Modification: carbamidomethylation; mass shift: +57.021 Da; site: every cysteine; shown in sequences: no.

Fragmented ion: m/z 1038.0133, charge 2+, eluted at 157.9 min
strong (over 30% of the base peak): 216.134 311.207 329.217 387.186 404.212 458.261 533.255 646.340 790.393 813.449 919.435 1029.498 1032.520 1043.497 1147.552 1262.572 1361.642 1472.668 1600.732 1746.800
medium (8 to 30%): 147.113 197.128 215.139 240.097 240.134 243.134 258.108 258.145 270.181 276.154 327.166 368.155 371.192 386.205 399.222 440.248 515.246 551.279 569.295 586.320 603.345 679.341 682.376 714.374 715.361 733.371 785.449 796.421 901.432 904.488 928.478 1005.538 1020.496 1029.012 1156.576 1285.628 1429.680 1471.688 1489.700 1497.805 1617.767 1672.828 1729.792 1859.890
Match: SKLEQQVDDLEGSLEQEK
Certainty: 99%
Molecular formula: C86H143N23O36 | Precursor mass error: +2.6 ppm | Intensity explained: 86% | Bond coverage: 16 of 17 | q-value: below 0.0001 | Measured neutral mass: 2074.012 Da
Identified fragments: y1 (147.11); internal-LE-CO (215.14); b2 (216.13); internal-EQ-H2O (240.10); internal-LE (243.13); internal-EQ (258.11); y2-H2O (258.15); y2 (276.15); b3-H2O (311.21); b3 (329.22); internal-LEQ (371.19); y3-H2O (386.21); y3-NH3 (387.19); y3 (404.21); b4-H2O (440.25); b4 (458.26); y4-H2O (515.25); y4 (533.26); b5-NH3 (569.30); b5 (586.32); y5 (646.34); b6 (714.37); y6-H2O (715.36); y6 (733.37); a7 (785.45); y7 (790.39); b7-NH3 (796.42); b7 (813.45); y8-H2O (901.43); y8 (919.44); b8 (928.48); prec-H2O²⁺ (1029.01); prec-NH3²⁺ (1029.50); y9 (1032.52); b9 (1043.50); y10 (1147.55); b10 (1156.58); y11 (1262.57); b11 (1285.63); y12 (1361.64); b13 (1429.68); y13-H2O (1471.69); y13-NH3 (1472.67); y13 (1489.70); y14-NH3 (1600.73); y14 (1617.77); y15 (1746.80); y16 (1859.89)

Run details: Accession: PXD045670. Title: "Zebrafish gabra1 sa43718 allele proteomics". The analysed material came from Danio rerio. Recorded for this sample: material: whole brain homogenate. The proteins were cleaved with trypsin. Acquisition instrument: Q Exactive.